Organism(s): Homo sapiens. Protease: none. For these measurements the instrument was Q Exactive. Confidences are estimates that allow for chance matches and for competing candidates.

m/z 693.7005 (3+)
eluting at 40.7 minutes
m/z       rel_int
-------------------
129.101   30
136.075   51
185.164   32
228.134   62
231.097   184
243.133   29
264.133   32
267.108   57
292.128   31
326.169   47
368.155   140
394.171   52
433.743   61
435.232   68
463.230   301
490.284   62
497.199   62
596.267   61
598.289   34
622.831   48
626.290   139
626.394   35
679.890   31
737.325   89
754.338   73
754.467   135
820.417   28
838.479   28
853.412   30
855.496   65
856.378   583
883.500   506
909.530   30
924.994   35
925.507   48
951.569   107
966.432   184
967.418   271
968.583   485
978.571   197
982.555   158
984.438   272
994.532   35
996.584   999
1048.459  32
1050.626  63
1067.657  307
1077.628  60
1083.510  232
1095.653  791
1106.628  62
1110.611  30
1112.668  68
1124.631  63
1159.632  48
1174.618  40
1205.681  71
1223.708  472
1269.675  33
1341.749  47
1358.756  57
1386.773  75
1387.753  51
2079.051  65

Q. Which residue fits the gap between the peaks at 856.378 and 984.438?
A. The gap equals 128.060 and corresponds to glutamine (Q), which has a residue mass of 128.059.

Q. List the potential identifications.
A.
- VKRELQELVQYPVEHPD	firm, 99%

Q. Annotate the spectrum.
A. 136.08 -> imm(Y), 228.13 -> internal VQ, 231.10 -> y2, 243.13 -> internal EL, 264.13 -> internal QY-CO, 267.11 -> internal EH, 292.13 -> internal QY, 326.17 -> internal PVE, 368.16 -> y3, 433.74 -> b7-NH3++, 463.23 -> internal PVEH, 490.28 -> b8-NH3++, 497.20 -> y4, 596.27 -> y5, 626.39 -> b5, 856.38 -> y7, 883.50 -> b7, 924.99 -> b15++, 966.43 -> y8-H2O, 967.42 -> y8-NH3, 968.58 -> a8, 978.57 -> b8-H2O, 984.44 -> y8, 996.58 -> b8, 1067.66 -> a9, 1083.51 -> y9, 1095.65 -> b9, 1223.71 -> b10, 1386.77 -> b11

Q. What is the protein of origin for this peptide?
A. Transitional endoplasmic reticulum ATPase (VCP, P55072), residues 485 to 501.

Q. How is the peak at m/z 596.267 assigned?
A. The identity of the m/z 596.267 peak is y5: the last 5 residues (VEHPD), charge 1+.

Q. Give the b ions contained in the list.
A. b5, b7, b8, b9, b10, b11 and b15.

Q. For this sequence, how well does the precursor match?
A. The deviation from the calculated m/z of 693.7005 is 0.0 ppm.